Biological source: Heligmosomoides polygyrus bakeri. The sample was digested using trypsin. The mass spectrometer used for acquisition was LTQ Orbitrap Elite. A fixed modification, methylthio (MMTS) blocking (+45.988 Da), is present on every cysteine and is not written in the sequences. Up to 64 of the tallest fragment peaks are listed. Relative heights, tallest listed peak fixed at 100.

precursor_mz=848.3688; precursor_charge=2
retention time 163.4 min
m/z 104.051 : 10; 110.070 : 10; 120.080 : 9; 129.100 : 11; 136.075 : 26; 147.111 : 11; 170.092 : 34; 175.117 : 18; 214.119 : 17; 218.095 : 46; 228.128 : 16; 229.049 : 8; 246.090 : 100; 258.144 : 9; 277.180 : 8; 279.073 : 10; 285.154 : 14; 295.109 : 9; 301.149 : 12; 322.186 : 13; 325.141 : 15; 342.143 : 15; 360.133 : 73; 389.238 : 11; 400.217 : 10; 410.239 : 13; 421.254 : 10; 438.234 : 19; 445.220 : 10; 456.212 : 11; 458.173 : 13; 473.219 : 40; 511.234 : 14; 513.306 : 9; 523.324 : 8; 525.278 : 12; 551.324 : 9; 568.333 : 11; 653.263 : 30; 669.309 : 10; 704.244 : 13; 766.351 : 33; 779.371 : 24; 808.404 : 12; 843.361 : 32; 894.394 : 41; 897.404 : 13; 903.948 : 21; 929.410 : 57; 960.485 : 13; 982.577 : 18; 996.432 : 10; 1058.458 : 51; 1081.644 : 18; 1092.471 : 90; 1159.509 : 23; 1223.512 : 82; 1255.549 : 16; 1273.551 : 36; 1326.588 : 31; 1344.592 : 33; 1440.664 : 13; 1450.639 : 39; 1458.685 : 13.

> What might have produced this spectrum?
* NMNLMYYICDIEK (secure)

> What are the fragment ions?
b2 246.090, y8 1092.471, y9 1223.512, b3 360.133, y7 929.410, a2 218.095, b4 473.219, y11 1450.639, y6 766.351, y5 653.263, immonium Y 136.075, internal-MYY 458.173, y3 389.238, y1 147.111, a4 445.220, immonium M 104.051, y2-18 258.144, internal-MY 295.109

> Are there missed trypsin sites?
The peptide contains none.

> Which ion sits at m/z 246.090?
m/z 246.090: b2, the first 2 residues (NM), charge 1+.